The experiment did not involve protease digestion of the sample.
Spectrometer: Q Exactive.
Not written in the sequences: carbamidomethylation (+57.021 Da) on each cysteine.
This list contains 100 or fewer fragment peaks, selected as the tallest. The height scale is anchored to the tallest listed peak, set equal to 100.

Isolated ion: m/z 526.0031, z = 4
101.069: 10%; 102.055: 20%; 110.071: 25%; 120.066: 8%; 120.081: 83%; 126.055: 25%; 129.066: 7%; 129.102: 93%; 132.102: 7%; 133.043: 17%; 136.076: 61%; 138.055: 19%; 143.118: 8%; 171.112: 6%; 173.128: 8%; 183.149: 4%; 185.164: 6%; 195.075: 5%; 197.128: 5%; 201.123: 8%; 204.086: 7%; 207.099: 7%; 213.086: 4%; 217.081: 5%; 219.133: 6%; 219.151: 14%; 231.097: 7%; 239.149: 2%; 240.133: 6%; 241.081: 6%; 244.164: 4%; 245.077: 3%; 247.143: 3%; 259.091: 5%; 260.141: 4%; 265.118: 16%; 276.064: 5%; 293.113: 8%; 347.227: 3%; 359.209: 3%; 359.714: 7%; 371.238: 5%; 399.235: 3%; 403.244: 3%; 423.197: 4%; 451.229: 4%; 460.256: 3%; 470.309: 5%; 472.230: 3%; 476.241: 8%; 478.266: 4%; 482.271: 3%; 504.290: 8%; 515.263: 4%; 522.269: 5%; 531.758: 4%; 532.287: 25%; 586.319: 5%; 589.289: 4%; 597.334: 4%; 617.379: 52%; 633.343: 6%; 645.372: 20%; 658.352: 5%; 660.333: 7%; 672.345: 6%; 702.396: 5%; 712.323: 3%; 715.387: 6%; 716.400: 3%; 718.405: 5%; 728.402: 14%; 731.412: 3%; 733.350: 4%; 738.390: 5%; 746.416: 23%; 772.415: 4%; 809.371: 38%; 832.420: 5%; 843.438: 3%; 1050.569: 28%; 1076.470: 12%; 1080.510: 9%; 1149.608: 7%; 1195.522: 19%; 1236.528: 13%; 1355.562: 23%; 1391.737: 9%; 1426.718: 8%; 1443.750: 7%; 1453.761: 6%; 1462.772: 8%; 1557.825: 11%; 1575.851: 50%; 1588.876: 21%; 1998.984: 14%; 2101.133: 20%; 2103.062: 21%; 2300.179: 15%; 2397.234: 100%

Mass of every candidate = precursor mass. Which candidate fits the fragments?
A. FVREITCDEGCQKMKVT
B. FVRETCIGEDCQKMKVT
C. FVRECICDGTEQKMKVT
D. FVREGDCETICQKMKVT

A, namely FVREITCDEGCQKMKVT.

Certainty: very strong
Fragment annotation: 120.066 [y1] | 219.133 [y2] | 347.227 [y3] | 478.266 [y4] | 476.241 [y8^2] | 1080.510 [y9] | 1195.522 [y10] | 1355.562 [y11] | 247.143 [b2] | 403.244 [b3] | 532.287 [b4] | 645.372 [b5] | 746.416 [b6] | 102.055 [y1-18] | 201.123 [y2-18] | 460.256 [y4-18] | 716.400 [y6-18] | 531.758 [y9-18^2] | 515.263 [b4-17] | 728.402 [b6-18] | 219.151 [a2] | 504.290 [a4] | 359.209 [internal MKV] | 399.235 [internal REI] | 101.069 [Q immonium] | 120.081 [F immonium] | 133.043 [C(cam) immonium]